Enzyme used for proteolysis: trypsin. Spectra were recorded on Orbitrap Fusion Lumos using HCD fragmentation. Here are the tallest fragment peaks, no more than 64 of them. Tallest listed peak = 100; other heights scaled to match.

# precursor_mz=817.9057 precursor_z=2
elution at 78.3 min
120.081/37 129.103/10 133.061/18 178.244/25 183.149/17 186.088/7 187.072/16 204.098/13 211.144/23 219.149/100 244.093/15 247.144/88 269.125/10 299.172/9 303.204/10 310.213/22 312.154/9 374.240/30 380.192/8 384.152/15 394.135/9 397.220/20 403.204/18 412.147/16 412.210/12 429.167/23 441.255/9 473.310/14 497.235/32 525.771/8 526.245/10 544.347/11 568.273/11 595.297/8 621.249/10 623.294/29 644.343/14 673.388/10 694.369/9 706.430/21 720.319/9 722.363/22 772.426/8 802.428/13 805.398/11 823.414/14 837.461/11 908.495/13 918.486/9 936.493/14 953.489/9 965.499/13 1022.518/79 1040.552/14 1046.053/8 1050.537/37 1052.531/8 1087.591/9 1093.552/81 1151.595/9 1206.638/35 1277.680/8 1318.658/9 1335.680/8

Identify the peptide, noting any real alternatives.
GGENALAGYEEAVAGVK
Match probability: 99%

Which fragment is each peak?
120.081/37[?] 129.103/10[y1-H2O] 133.061/18[?] 178.244/25[?] 183.149/17[?] 186.088/7[?] 187.072/16[?] 204.098/13[?] 211.144/23[?] 219.149/100[?] 244.093/15[b3] 247.144/88[?] 269.125/10[?] 299.172/9[int(NAL)] 303.204/10[y3] 310.213/22[?] 312.154/9[?] 374.240/30[y4] 380.192/8[?] 384.152/15[?] 394.135/9[?] 397.220/20[?] 403.204/18[?] 412.147/16[b5-NH3] 412.210/12[?] 429.167/23[?] 441.255/9[?] 473.310/14[y5] 497.235/32[?] 525.771/8[?] 526.245/10[?] 544.347/11[y6] 568.273/11[?] 595.297/8[?] 621.249/10[?] 623.294/29[?] 644.343/14[?] 673.388/10[y7] 694.369/9[?] 706.430/21[?] 720.319/9[?] 722.363/22[?] 772.426/8[?] 802.428/13[y8] 805.398/11[?] 823.414/14[?] 837.461/11[?] 908.495/13[?] 918.486/9[?] 936.493/14[?] 953.489/9[?] 965.499/13[y9] 1022.518/79[y10] 1040.552/14[?] 1046.053/8[?] 1050.537/37[?] 1052.531/8[?] 1087.591/9[?] 1093.552/81[y11] 1151.595/9[?] 1206.638/35[y12] 1277.680/8[y13] 1318.658/9[?] 1335.680/8[?]

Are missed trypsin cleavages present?
Missed cleavages: none.